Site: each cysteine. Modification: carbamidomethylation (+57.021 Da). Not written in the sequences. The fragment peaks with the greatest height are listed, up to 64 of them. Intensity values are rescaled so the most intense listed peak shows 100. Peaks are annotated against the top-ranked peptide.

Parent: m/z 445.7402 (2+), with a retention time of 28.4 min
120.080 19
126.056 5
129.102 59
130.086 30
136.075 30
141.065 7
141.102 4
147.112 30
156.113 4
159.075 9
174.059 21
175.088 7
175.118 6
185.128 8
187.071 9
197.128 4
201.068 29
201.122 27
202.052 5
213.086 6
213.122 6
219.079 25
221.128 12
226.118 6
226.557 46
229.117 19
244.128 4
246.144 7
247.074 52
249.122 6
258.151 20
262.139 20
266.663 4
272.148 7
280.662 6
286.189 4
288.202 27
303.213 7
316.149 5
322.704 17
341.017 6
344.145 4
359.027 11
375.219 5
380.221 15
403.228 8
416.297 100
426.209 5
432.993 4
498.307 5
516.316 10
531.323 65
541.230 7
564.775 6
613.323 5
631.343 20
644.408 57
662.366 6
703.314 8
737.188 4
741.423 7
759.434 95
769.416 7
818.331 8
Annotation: y1 +K (147.112), y2 +R (303.213), y3 +I (416.297), y4 +D (531.323), y5 +I (644.408), y5^2 (322.704), y6 +D (759.434), y6^2 (380.221), b2 +MD (247.074), y1-18 (129.102), y1-17 (130.086), y2-17 (286.189), y6-18 (741.423), a2 (219.079), internal-DI-28 (201.122), internal-DI (229.117), internal-DID (344.145)
Peptide candidates: {"MDIDIRK": "very strong, 99%"}
PTMs: none
Error: -3.7 ppm
Matched intensity: 56%
Bonds covered: 6 of 6
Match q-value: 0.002
Protein: Methenyl tetrahydrofolate cyclohydrolase (Ferpe_1443, H9UDC1)
Neutral mass: 889.466 Da

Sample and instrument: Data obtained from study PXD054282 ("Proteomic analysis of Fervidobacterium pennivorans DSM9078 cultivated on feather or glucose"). Material from Fervidobacterium pennivorans DSM 9078 was analysed. The sample was digested using trypsin. The spectra were recorded on Orbitrap Exploris 480.